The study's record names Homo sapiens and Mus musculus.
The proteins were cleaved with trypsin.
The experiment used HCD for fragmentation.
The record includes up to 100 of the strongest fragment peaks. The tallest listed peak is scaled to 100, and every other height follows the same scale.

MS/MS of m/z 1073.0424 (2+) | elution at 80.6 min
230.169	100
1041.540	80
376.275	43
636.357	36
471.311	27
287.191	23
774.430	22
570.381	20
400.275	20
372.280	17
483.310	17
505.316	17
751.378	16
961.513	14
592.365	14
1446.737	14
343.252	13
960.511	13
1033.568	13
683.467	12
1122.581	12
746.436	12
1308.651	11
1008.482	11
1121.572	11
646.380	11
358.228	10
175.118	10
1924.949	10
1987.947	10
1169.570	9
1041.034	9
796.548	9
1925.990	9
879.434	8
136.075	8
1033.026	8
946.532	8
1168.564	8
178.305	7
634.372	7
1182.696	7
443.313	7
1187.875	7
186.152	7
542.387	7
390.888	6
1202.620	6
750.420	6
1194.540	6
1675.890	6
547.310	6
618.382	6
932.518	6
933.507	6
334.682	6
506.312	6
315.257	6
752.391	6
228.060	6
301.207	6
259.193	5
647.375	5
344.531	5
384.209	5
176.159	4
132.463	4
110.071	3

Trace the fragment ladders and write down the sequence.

The precursor appears at m/z 1073.0424 with charge 2+; its neutral mass is 2144.070 Da.

The y series goes from the C-terminus, and its starting value is water plus a proton (19.018):
y1 376.275: +357.257 = K(+229.16)
y2 505.316: +129.041 = E
y3 636.357: +131.041 = M
y4 751.378: +115.021 = D
y5 879.434: +128.056 = Q
y6 1008.482: +129.048 = E
y7 1121.572: +113.090 = L/I
Last y ion to MH+: 1023.51 = unidentified residues

b ladder (N-terminus first), start = proton (1.007):
b1 287.191: +286.184 = G with the terminal +229.16
b2 400.275: +113.084 = L/I
b3 547.310: +147.035 = M(+15.99)

b 547.310 plus y 1121.572 differs from the neutral mass plus two protons by 477.20 = unidentified residues

Partial sequence: [+229.1629]-GLM[+15.9949]<477.20>LEQDMEK[+229.1629]. Any L could be I.

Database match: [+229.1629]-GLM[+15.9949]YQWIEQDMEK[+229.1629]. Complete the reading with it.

Gap 477.20 -> YQW (477.201)
Whole peptide: calculated 2144.069 Da, measured 2144.070.

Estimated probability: 99%
Fragment ions:
- imm(Y), 136.075
- whole tag, 230.169
- a1, 259.193
- b1, 287.191
- a2, 372.280
- y1, 376.275
- b2, 400.275
- b3-CH4SO, 483.310
- y2, 505.316
- b3, 547.310
- y3, 636.357
- y4, 751.378
- b5-CH4SO, 774.430
- y5, 879.434
- b6-CH4SO, 960.511
- b6-CH4SO iso1, 961.513
- y6, 1008.482
- p-CH4SO++, 1041.034
- y7, 1121.572
- y7 iso1, 1122.581